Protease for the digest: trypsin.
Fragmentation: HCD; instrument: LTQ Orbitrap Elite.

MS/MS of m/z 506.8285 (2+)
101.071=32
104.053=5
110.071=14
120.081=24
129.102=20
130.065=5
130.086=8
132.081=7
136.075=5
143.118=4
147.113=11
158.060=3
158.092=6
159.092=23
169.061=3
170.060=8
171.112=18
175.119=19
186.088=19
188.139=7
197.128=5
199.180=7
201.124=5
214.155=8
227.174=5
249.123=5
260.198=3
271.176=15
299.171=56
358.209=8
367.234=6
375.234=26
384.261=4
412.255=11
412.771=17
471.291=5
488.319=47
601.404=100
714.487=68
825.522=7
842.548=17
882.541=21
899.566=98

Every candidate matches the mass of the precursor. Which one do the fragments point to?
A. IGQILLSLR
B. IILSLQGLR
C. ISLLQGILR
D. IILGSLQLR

Final answer: A, IGQILLSLR. The b and y ions that match come to 10 for A, 3 for B, 3 for C and 3 for D.

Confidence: 99%
Peak annotations: 101.071 [imm Q]; 143.118 [a2]; 158.092 [y1-17]; 171.112 [b2]; 175.119 [y1]; 186.088 [internal GQ]; 199.180 [internal IL-28]; 201.124 [internal LS]; 227.174 [internal IL]; 271.176 [a3]; 299.171 [b3]; 358.209 [y3-17]; 375.234 [y3]; 384.261 [a4]; 412.255 [b4]; 412.771 [y7-18^2]; 471.291 [y4-17]; 488.319 [y4]; 601.404 [y5]; 714.487 [y6]; 825.522 [y7-17]; 842.548 [y7]; 882.541 [y8-17]; 899.566 [y8]